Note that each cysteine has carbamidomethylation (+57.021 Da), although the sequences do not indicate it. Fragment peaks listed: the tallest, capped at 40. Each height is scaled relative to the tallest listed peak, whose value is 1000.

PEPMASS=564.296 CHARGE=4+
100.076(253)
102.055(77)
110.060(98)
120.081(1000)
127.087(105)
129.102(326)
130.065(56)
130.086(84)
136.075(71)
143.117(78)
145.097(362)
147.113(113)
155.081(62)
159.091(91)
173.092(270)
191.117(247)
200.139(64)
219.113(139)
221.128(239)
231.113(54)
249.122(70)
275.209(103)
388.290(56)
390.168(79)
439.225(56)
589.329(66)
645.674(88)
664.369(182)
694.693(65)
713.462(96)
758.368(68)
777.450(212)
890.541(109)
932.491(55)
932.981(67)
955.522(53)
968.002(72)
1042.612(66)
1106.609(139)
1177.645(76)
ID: ATFAEDSKNIASEIIM(ox)EIKK
P(correct): 99%
Modified residues: oxidation on M16
Formula: C98H164N24O34S
Calculated mass: 2253.1562 Da
Bonds covered: 11 of 19
Organism: Mus musculus
Measured neutral mass: 2253.155 Da
Order taken from the database: A1-T2, E5-I10, S12-E13, M16-E17
Assigned peaks:
147.11 → y1
275.21 → y2
388.29 → y3
664.37 → y5
777.45 → y6
890.54 → y7
1106.61 → y9
1177.65 → y10
589.33 → y10(2+)
932.49 → y16(2+)
968.00 → y17(2+)
645.67 → y17(3+)
694.69 → y18(3+)
173.09 → b2
129.10 → y1-H2O
130.09 → y1-NH3
1042.61 → y9-CH4SO
155.08 → b2-H2O
145.10 → a2
191.12 → internal FA-CO
219.11 → internal FA
221.13 → internal TF-CO
231.11 → internal TF-H2O
249.12 → internal TF
390.17 → internal IM(ox)E
102.06 → imm(E)
120.08 → imm(F)

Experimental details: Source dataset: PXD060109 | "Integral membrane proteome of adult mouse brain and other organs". Origin (species): Mus musculus. Sample details: genotype: wild type; material: lung; extract: integral membrane fraction (carbonate-extracted); time: adult. Protein cleavage by trypsin.